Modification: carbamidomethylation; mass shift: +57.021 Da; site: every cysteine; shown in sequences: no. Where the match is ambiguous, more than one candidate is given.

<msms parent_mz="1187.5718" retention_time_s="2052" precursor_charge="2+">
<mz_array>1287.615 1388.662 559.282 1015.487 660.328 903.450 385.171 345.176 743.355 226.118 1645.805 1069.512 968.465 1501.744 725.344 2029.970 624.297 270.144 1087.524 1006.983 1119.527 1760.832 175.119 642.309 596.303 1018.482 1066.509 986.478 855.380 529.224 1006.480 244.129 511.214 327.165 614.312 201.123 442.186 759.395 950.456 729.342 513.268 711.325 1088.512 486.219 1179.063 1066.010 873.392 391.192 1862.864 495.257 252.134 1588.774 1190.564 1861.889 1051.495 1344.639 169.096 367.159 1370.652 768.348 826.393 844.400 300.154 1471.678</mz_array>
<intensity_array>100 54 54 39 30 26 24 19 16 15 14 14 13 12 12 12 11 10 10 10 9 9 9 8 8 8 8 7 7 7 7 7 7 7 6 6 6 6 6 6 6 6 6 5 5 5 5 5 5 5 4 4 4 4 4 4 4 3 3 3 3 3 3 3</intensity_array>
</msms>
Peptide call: GSVTPATDGSITPATDGSVTPATDR (99%)
Mods: none
Elemental formula: C97H160N28O41
Theoretical neutral mass: 2373.1296 Da
From protein: CaM kinase-like vesicle-associated protein (CAMKV, Q8NCB2)
Protein positions: 400-424
Residues the ladder does not order: G1-V3, P5-A6, G17-S18, P21-A22, T23-D24
Fragment annotation: y13 1287.615; y14 1388.662; y5 559.282; y21++ 1015.487; y6 660.328; y9 903.450; int. PATD 385.171; b4 345.176; b3-H2O 226.118; y17 1645.805; b12-H2O 1069.512; b11-H2O 968.465; y15 1501.744; y21 2029.970; int. TPA 270.144; b12 1087.524; y21-NH3++ 1006.983; y11 1119.527; y18 1760.832; y1 175.119; b7-H2O 596.303; y10 1018.482; y22++ iso1 1066.509; b11 986.478; b10-H2O 855.380; int. PATDGS 529.224; y21-H2O++ 1006.480; b3 244.129; b4-H2O 327.165; b7 614.312; int. VT 201.123; y7 759.395; b8 729.342; b6 513.268; b8-H2O 711.325; precursor-NH3++ 1179.063; y22++ 1066.010; b10 873.392; y3 391.192; b6-H2O 495.257; int. TPA-H2O 252.134; y16 1588.774; y12 1190.564; y19 1861.889; int. PA 169.096; y14-H2O 1370.652; b9-H2O 768.348; b16 1471.678

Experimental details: Organism: Homo sapiens. Peptide fragmentation: HCD.